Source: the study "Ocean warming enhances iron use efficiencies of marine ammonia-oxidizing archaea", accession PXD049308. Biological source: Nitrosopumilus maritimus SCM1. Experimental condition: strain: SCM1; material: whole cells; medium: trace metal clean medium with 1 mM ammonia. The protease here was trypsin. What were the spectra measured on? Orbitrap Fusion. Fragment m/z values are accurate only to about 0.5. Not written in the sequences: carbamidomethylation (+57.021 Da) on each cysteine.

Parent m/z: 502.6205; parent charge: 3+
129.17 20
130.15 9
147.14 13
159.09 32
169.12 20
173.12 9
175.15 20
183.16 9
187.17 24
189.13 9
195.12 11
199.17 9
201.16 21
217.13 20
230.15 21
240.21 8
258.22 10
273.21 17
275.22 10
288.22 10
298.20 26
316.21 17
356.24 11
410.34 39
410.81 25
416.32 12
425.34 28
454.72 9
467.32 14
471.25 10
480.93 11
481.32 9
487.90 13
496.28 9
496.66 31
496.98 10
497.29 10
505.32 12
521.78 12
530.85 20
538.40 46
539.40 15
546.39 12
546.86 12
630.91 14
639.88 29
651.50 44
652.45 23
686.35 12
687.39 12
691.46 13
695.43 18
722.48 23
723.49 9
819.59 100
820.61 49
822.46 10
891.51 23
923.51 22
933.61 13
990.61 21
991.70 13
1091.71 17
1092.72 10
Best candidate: VSEVTGNPAIIHIR
Reliability: very high
Modifications: none | Chemical formula: C66H112N20O20 | Precursor mass error: +2.3 ppm | Cleavages seen: 12 of 13 | Taxon: Nitrosopumilus maritimus | Measured neutral mass: 1504.840 Da | Stretches of unproven order: V1-S2
Assignments: 175.15: y1; 288.22: y2; 425.34: y3; 538.40: y4; 651.50: y5; 722.48: y6; 819.59: y7; 410.34: y7²⁺; 933.61: y8; 467.32: y8²⁺; 990.61: y9; 1091.71: y10; 546.39: y10²⁺; 187.17: b2; 316.21: b3; 687.39: b7; 169.12: b2-H2O; 298.20: b3-H2O; 159.09: a2; 496.66: precursor-H2O³⁺; 539.40: y4 iso1; 652.45: y5 iso1; 723.49: y6 iso1; 820.61: y7 iso1; 991.70: y9 iso1; 1092.72: y10 iso1